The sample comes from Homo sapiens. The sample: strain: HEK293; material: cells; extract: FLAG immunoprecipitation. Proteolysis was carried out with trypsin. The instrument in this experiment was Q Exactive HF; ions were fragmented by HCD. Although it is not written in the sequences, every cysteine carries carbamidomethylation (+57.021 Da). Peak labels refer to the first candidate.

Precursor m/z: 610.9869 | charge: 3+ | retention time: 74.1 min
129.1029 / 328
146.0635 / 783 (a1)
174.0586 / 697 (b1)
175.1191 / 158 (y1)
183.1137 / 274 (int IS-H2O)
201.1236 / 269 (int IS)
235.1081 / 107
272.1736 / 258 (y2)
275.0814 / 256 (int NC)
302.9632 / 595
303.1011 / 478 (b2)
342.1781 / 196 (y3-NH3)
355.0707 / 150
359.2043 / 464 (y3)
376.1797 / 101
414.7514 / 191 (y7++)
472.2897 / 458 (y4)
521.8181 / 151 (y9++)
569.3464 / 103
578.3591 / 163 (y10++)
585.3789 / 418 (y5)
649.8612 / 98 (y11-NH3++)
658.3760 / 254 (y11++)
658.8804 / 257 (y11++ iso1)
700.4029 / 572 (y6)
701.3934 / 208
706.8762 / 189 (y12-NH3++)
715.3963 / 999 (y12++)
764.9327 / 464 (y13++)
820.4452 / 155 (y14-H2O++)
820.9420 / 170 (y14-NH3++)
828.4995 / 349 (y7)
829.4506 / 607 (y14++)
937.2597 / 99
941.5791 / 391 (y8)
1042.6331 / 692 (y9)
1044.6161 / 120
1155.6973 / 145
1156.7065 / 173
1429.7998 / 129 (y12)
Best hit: [+42.0106]-MEVNCLTLKDLISPR
Confidence: confident, 99%
Modified residues: acetylation on the N-terminus; Chemical formula: C78H135N21O25S2; Precursor error: +0.5 ppm; Share of listed intensity explained: 83%; Cleavages seen: 14 of 14; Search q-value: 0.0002; Residues the ladder does not order: none